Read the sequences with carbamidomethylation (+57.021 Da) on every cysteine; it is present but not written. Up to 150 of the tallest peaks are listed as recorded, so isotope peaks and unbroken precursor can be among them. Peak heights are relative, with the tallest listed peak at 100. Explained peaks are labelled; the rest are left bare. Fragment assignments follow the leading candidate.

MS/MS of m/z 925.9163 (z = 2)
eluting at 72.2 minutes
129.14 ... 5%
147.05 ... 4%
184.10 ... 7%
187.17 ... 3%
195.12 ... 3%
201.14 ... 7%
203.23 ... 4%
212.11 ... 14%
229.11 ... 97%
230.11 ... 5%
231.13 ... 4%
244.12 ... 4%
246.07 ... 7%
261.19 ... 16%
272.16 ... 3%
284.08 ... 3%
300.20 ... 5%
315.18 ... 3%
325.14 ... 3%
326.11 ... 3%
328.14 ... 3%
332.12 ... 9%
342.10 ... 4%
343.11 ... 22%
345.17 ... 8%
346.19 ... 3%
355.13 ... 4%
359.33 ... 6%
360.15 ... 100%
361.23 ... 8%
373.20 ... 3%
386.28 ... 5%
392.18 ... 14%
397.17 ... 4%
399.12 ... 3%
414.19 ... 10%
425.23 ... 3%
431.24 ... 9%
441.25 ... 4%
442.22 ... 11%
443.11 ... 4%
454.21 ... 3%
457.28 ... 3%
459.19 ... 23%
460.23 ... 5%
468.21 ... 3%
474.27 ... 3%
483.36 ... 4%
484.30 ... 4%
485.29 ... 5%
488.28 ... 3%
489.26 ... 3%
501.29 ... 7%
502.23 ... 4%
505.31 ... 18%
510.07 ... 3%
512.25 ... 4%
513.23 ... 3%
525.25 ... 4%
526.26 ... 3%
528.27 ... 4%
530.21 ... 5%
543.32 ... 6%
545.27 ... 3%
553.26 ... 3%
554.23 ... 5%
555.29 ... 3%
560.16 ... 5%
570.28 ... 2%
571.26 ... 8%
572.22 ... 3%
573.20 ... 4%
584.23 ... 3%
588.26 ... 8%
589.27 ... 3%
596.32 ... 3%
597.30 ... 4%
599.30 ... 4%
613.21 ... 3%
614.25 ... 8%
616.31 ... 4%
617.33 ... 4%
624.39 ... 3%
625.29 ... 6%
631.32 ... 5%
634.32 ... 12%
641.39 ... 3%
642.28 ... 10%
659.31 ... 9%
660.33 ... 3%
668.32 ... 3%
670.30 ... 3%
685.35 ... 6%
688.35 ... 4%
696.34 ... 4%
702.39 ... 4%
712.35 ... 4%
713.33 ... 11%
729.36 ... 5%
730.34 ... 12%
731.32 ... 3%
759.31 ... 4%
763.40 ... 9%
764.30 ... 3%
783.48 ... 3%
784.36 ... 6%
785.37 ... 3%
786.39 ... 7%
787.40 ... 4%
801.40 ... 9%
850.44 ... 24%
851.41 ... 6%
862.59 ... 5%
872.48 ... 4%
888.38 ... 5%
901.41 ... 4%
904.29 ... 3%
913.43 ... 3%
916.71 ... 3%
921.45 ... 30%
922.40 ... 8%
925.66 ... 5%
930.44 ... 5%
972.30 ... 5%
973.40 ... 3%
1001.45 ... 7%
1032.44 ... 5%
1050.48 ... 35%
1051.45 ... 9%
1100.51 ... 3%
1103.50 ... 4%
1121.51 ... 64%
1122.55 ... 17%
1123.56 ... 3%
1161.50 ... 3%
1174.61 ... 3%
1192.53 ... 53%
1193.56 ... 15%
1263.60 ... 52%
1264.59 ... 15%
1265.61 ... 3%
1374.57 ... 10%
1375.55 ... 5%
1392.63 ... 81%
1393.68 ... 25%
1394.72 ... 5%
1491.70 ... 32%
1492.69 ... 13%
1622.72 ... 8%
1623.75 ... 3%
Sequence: unknown

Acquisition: The peptides come from proteins digested with trypsin. Data were collected with HCD fragmentation on Orbitrap Fusion. Fragment masses are of low resolution, good to about 0.5 m/z.